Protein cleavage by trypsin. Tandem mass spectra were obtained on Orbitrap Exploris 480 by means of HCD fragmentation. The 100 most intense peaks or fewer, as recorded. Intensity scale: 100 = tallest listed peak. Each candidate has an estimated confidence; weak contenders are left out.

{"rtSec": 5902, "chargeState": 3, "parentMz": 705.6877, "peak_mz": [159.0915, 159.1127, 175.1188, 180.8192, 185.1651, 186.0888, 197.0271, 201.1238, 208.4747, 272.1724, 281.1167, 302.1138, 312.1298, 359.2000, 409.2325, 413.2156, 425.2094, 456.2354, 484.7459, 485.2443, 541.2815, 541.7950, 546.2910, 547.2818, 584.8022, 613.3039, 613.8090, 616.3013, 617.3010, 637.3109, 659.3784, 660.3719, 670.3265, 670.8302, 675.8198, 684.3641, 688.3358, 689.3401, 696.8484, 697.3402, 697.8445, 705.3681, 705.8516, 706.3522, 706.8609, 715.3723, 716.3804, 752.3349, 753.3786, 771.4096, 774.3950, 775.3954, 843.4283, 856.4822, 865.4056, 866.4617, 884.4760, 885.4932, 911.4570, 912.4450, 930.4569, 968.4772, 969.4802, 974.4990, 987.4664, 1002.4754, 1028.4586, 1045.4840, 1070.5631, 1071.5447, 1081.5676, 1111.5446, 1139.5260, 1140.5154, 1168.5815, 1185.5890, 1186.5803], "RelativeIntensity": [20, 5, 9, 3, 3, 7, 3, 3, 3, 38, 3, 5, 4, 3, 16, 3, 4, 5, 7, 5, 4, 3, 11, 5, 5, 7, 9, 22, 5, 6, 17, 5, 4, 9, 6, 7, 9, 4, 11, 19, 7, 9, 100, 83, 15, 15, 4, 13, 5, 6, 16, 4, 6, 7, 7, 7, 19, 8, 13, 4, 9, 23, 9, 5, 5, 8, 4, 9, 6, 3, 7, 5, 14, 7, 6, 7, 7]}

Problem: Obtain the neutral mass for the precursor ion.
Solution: The expression (m/z − 1.00728) × 3 evaluates to 2114.041 Da.

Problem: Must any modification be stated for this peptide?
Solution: None.

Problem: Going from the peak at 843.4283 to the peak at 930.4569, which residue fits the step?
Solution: The peaks are 87.0286 apart, matching serine (S) with residue mass 87.0320.

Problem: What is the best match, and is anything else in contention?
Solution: EADRLVSLWDSQVEQSRP, probability 99%

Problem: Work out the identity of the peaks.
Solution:
272.1724  y_2
616.3013  y_5
159.0915  imm(W)
884.4760  b_8
715.3723  y_6
1045.4840  y_9
930.4569  y_8
866.4617  b_8-H2O
1185.5890  b_10
684.3641  b_6
856.4822  a_8
1070.5631  b_9
843.4283  y_7
1168.5815  b_10-NH3
771.4096  b_7
617.3010  y_5 isotope
753.3786  b_7-H2O
1028.4586  y_9-NH3
716.3804  y_6 isotope
912.4450  y_8-H2O
413.2156  y_7-H2O^2
359.2000  y_3